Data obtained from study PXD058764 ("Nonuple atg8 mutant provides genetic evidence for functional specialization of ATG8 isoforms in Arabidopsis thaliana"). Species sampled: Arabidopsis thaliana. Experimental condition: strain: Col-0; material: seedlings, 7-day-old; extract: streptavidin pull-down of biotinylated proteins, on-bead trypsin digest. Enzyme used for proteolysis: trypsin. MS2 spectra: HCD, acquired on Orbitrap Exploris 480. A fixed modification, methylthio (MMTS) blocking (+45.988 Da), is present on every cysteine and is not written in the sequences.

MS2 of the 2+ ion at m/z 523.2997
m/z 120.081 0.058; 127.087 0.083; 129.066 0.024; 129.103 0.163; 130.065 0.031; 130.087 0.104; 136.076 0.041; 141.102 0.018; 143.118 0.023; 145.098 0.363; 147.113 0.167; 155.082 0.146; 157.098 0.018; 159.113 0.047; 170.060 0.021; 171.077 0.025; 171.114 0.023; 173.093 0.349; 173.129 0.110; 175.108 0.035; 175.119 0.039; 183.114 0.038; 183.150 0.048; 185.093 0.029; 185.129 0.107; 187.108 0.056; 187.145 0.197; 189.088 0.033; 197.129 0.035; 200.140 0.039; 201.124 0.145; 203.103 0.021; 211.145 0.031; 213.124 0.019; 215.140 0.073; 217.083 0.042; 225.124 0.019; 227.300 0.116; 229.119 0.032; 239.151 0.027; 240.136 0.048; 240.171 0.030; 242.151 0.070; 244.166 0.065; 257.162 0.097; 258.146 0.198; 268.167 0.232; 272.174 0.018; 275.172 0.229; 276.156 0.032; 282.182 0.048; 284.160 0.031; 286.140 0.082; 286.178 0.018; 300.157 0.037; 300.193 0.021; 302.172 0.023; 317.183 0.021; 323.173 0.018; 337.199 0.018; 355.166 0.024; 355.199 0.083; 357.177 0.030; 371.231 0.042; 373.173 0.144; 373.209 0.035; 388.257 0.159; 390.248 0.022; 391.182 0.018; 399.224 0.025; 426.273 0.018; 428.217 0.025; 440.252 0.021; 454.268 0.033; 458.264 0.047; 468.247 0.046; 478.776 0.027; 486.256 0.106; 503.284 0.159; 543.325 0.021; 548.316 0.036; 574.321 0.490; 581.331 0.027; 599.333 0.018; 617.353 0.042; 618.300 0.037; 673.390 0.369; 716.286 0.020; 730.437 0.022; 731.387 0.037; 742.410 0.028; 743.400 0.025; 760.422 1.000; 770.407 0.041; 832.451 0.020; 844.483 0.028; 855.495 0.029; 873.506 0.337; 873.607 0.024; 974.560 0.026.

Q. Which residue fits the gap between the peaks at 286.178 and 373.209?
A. The gap equals 87.031 and corresponds to serine (S), which has a residue mass of 87.032.

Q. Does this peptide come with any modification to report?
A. Modifications to report: none.

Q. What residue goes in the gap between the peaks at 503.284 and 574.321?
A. Delta = 71.037; match: alanine (A) (residue mass 71.037).

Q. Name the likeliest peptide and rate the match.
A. {"ATLSVADIQK": "99%"}

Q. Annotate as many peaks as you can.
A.
* 129.103 = y1-H2O
* 130.087 = y1-NH3
* 143.118 = int(VA-CO)
* 145.098 = a2
* 147.113 = y1
* 155.082 = b2-H2O
* 159.113 = int(SV-CO)
* 171.114 = int(VA)
* 173.093 = b2
* 173.129 = int(LS-CO)
* 183.114 = int(LS-H2O)
* 187.108 = int(SV)
* 187.145 = int(TL-CO)
* 197.129 = int(TL-H2O)
* 201.124 = int(LS)
* 215.140 = int(TL)
* 229.119 = int(DI)
* 242.151 = int(IQ)
* 257.162 = y2-H2O
* 258.146 = y2-NH3
* 268.167 = b3-H2O
* 275.172 = y2
* 282.182 = int(LSV-H2O)
* 284.160 = int(TLS-H2O)
* 286.140 = int(VAD)
* 286.178 = b3
* 300.157 = int(ADI)
* 300.193 = int(LSV)
* 302.172 = int(TLS)
* 337.199 = y6^2+
* 355.199 = b4-H2O
* 357.177 = int(DIQ)
* 371.231 = y3-NH3
* 373.173 = int(SVAD)
* 373.209 = b4
* 388.257 = y3
* 399.224 = int(VADI)
* 428.217 = int(ADIQ)
* 454.268 = b5-H2O
* 478.776 = y9-H2O^2+
* 486.256 = y4-NH3
* 503.284 = y4
* 574.321 = y5
* 673.390 = y6
* 742.410 = y7-H2O
* 743.400 = y7-NH3
* 760.422 = y7
* 855.495 = y8-H2O
* 873.506 = y8
* 974.560 = y9

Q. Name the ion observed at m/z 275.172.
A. It is y2 at m/z 275.172: the last 2 residues (QK), charge 1+.

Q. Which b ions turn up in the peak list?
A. b2, b3 and b4.